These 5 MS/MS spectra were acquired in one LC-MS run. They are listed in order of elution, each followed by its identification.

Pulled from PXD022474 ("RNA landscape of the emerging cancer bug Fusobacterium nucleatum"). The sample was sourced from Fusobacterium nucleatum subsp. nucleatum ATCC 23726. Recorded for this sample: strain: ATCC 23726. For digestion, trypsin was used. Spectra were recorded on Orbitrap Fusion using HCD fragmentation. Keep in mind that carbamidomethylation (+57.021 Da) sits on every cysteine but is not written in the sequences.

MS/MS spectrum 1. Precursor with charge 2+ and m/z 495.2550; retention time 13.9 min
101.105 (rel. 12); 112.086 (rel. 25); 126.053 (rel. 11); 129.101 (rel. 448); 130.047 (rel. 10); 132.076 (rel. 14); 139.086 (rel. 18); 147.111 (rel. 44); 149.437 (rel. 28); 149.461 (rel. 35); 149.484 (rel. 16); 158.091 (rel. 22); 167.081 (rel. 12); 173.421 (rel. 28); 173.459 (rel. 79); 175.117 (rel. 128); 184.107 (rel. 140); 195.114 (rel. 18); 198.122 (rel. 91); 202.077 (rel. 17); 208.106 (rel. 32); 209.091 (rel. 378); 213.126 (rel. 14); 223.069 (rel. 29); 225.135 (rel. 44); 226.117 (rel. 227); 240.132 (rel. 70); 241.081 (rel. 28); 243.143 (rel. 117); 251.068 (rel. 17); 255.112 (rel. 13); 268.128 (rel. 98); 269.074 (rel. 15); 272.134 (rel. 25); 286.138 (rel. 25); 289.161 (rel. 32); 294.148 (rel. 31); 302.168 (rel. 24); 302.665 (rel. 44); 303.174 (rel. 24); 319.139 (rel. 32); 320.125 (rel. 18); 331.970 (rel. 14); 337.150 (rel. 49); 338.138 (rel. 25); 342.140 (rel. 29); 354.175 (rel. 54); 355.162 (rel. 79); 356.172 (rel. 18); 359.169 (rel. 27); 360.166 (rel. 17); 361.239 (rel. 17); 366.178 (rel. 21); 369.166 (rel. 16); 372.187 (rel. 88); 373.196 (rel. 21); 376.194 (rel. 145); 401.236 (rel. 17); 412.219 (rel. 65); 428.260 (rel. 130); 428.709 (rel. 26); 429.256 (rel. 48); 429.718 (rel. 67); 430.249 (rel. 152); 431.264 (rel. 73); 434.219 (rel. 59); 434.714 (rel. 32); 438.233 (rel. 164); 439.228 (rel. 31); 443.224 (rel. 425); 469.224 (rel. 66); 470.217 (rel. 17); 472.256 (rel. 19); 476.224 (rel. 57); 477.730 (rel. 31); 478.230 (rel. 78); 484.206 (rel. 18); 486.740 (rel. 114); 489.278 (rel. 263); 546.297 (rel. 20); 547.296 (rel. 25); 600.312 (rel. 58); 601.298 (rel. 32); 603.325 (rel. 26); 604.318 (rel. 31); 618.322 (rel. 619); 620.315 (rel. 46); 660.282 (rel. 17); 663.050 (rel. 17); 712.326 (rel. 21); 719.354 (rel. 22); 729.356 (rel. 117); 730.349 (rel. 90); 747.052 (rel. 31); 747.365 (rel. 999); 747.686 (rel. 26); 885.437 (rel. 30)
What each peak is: 175.117 -> y1 +R | 289.161 -> y2 +N | 376.194 -> y3 +S | 489.278 -> y4 +L | 618.322 -> y5 +E | 747.365 -> y6 +E | 438.233 -> y7^2+ +K | 243.143 -> b2 +NK | 372.187 -> b3 +E | 158.091 -> y1-NH3 | 272.134 -> y2-NH3 | 359.169 -> y3-NH3 | 472.256 -> y4-NH3 | 600.312 -> y5-H2O | 601.298 -> y5-NH3 | 729.356 -> y6-H2O | 429.718 -> y7-NH3^2+ | 225.135 -> b2-H2O | 226.117 -> b2-NH3 | 354.175 -> b3-H2O | 355.162 -> b3-NH3 | 484.206 -> b4-NH3 | 486.740 -> parent-NH3^2+ | 112.086 -> immonium R-NH3
Leading candidate: NKEELSNR, very high, 99%
PTMs: none | Measured neutral mass: 988.495 Da

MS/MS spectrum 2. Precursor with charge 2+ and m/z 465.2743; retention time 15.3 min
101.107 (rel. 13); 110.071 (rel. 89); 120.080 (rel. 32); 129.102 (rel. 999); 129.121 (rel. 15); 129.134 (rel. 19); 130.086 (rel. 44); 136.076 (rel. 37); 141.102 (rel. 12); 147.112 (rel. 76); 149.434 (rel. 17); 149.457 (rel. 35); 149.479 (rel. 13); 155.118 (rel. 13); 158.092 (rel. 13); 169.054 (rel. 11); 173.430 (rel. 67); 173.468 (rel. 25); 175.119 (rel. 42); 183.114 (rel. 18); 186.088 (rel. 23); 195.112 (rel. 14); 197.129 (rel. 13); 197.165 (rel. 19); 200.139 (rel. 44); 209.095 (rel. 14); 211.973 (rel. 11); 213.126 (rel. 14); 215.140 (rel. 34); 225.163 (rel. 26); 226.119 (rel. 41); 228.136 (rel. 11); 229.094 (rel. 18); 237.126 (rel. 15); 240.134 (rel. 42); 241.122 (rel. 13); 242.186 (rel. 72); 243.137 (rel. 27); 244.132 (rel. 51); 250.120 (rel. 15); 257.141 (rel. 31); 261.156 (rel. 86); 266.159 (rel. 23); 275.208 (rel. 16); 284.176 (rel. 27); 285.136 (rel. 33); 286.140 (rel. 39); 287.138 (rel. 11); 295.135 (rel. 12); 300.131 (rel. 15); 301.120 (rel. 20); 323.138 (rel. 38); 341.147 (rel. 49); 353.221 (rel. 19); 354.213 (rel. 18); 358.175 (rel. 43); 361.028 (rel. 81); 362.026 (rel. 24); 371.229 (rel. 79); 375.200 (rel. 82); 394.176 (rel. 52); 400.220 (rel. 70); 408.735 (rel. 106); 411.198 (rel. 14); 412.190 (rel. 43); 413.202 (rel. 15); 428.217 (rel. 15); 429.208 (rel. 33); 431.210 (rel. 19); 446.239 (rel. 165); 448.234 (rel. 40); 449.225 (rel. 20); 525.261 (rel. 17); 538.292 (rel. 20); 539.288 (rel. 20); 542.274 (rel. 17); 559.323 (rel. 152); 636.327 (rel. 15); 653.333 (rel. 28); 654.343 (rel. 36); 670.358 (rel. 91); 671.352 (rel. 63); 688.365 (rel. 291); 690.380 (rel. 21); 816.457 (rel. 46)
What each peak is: 147.112 -> y1 +K | 261.156 -> y2 +N | 375.200 -> y3 +N | 446.239 -> y4 +A | 559.323 -> y5 +I | 688.365 -> y6 +E | 816.457 -> y7 +K | 408.735 -> y7^2+ | 242.186 -> b2 +LK | 371.229 -> b3 +E | 129.102 -> y1-H2O | 130.086 -> y1-NH3 | 244.132 -> y2-NH3 | 358.175 -> y3-NH3 | 429.208 -> y4-NH3 | 670.358 -> y6-H2O | 400.220 -> y7-NH3^2+ | 225.163 -> b2-NH3 | 353.221 -> b3-H2O | 300.131 -> int. ANN | 428.217 -> int. EIAN | 101.107 -> immonium K
Leading candidate: LKEIANNK, very high, 99%
PTMs: none | Measured neutral mass: 928.534 Da

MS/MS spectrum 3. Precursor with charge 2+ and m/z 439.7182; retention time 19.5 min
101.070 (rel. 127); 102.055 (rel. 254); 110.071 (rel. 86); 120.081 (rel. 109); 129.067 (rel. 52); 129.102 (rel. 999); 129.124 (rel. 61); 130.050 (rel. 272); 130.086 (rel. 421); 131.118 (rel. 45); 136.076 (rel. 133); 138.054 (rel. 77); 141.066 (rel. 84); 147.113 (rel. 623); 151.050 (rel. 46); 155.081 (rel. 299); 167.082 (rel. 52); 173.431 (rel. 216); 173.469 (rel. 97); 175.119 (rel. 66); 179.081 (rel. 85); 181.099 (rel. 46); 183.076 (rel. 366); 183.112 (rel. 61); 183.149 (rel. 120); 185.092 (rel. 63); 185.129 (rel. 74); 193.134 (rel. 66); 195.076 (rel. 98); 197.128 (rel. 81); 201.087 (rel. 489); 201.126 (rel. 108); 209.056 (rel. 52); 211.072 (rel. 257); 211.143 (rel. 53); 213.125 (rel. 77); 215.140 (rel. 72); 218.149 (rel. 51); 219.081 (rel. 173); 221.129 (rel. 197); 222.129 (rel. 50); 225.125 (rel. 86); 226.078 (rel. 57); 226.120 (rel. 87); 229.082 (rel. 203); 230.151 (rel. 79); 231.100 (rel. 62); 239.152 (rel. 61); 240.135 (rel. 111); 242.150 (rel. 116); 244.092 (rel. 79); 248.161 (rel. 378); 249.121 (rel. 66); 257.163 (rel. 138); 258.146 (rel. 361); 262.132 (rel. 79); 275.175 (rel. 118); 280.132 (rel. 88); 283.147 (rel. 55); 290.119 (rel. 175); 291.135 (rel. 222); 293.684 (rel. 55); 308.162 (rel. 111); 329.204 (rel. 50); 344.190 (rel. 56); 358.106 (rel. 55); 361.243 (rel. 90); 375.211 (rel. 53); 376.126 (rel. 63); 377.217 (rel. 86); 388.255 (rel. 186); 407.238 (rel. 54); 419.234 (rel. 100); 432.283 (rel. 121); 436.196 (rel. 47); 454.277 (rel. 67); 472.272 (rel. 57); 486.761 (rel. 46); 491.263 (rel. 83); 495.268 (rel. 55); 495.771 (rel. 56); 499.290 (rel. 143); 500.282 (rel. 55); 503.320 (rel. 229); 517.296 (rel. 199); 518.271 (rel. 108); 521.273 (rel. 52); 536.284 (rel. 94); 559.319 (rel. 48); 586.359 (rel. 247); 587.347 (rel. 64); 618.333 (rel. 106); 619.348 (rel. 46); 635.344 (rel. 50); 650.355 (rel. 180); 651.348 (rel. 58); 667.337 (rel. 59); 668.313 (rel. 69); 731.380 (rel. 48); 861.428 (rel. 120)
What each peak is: 147.113 -> y1 +K | 407.238 -> y3 +M[+15.9949]L | 536.284 -> y4 +E | 635.344 -> y5 +V | 244.092 -> b2 +EN | 129.102 -> y1-H2O | 130.086 -> y1-NH3 | 518.271 -> y4-H2O | 731.380 -> y6-H2O | 102.055 -> a1
Leading candidate: ENVEM[+15.9949]LK, high, 90%
PTMs: oxidation on M5 | Measured neutral mass: 877.422 Da

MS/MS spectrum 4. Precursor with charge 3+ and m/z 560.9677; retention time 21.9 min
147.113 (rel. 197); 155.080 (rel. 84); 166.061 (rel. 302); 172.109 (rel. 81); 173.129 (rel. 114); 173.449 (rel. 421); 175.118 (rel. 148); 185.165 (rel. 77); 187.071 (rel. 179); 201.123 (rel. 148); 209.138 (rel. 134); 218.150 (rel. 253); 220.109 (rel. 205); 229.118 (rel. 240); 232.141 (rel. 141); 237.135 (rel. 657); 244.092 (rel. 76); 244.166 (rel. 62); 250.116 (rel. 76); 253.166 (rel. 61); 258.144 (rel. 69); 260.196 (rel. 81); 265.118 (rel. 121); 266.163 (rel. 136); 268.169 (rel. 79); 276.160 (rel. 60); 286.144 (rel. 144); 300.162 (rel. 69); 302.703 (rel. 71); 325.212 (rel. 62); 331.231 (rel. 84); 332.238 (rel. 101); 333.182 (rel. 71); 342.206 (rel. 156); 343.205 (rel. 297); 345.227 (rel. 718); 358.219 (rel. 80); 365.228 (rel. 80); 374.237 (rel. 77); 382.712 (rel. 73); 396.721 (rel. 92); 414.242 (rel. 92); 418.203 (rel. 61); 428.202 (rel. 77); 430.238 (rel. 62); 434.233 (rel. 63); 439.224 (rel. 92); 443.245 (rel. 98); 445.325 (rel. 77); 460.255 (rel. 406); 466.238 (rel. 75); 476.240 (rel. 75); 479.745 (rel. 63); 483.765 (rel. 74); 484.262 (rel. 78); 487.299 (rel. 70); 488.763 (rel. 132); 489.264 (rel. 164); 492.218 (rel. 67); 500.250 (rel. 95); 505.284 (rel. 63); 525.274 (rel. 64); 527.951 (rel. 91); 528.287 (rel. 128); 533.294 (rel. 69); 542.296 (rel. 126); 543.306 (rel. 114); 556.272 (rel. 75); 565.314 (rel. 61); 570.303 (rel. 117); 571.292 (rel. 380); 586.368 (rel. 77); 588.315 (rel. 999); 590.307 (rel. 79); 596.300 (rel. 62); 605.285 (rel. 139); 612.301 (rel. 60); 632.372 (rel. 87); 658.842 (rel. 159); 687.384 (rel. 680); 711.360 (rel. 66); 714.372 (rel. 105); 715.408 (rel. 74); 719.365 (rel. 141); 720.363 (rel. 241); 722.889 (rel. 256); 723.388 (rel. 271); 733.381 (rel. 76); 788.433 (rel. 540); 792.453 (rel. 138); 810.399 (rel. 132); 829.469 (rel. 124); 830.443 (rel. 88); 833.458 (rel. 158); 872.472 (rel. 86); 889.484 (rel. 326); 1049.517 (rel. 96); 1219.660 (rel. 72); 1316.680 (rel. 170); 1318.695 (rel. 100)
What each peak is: 175.118 -> y1 +R | 232.141 -> y2 +G | 345.227 -> y3 +I | 460.255 -> y4 +D | 588.315 -> y5 +Q | 687.384 -> y6 +V | 788.433 -> y7 +T | 889.484 -> y8 +T | 1049.517 -> y9 +C | 1316.680 -> y12 +PGL | 658.842 -> y12^2+ | 722.889 -> y13^2+ +K | 527.951 -> y14^3+ +H | 237.135 -> b2 +VH | 365.228 -> b3 +K | 396.721 -> b7^2+ | 570.303 -> y5-H2O | 571.292 -> y5-NH3 | 286.144 -> y5-NH3^2+ | 714.372 -> y13-NH3^2+ | 488.763 -> b9-H2O^2+ | 209.138 -> a2 | 173.129 -> int. TV-CO | 201.123 -> int. TV | 229.118 -> int. DI | 266.163 -> int. HK | 268.169 -> int. PGL | 428.202 -> int. PGLC | 528.287 -> y14^3+ 13C | 723.388 -> y13^2+ 13C
Leading candidate: VHKPGLCTTVQDIGR, very high, 99%
PTMs: only the fixed ones | Measured neutral mass: 1679.881 Da

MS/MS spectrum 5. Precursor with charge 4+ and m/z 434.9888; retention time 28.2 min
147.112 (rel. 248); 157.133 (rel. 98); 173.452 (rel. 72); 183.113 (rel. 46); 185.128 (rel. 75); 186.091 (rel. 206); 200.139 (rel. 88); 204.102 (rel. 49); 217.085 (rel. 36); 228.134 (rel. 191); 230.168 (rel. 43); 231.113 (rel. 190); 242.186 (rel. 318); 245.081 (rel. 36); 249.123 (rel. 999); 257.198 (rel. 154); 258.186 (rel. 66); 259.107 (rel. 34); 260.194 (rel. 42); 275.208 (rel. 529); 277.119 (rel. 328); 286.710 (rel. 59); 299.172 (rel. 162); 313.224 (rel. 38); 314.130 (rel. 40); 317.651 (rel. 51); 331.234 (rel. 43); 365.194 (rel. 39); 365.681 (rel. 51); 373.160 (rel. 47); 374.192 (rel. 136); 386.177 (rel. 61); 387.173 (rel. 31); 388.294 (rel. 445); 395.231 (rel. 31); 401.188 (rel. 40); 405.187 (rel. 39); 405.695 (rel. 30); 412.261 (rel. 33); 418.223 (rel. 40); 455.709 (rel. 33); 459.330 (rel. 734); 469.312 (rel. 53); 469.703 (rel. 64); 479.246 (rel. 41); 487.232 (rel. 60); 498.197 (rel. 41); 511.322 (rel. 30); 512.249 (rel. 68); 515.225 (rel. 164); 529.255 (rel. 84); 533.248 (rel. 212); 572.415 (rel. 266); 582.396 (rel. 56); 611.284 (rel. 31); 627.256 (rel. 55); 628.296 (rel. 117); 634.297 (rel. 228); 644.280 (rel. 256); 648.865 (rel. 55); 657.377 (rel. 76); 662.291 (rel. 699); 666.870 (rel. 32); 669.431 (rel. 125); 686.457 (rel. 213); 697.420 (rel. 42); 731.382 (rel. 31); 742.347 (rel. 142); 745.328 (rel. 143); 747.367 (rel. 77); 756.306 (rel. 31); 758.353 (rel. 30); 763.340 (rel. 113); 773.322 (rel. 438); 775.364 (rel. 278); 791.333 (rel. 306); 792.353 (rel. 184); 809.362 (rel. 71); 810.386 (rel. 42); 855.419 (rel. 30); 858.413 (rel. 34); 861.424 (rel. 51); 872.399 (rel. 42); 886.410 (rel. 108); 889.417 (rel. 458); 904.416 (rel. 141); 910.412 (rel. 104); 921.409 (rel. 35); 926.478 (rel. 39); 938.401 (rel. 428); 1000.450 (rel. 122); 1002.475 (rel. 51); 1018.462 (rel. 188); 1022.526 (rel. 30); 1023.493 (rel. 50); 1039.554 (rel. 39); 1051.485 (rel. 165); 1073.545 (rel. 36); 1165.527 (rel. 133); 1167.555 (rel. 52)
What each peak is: 147.112 -> y1 +K | 275.208 -> y2 +K | 388.294 -> y3 +L | 459.330 -> y4 +A | 230.168 -> y4^2+ | 572.415 -> y5 +L | 286.710 -> y5^2+ | 686.457 -> y6 +N | 657.377 -> y11^2+ | 277.119 -> b2 +FE | 809.362 -> b6 | 405.187 -> b6^2+ | 938.401 -> b7 +E | 469.703 -> b7^2+ | 1051.485 -> b8 +L | 1165.527 -> b9 +N | 257.198 -> y2-H2O | 669.431 -> y6-NH3 | 648.865 -> y11-NH3^2+ | 259.107 -> b2-H2O | 249.123 -> a2 | 910.412 -> a7 | 1023.493 -> a8 | 157.133 -> int. LA-CO | 185.128 -> int. LA | 200.139 -> int. LN-CO | 228.134 -> int. LN | 242.186 -> int. LK | 299.172 -> int. NLA | 313.224 -> int. ALK | 386.177 -> int. NRD | 418.223 -> int. FNR | 515.225 -> int. NRDE | 533.248 -> int. FNRD
Leading candidate: FEFNRDELNLALKK, very high, 99%
PTMs: none | Measured neutral mass: 1735.926 Da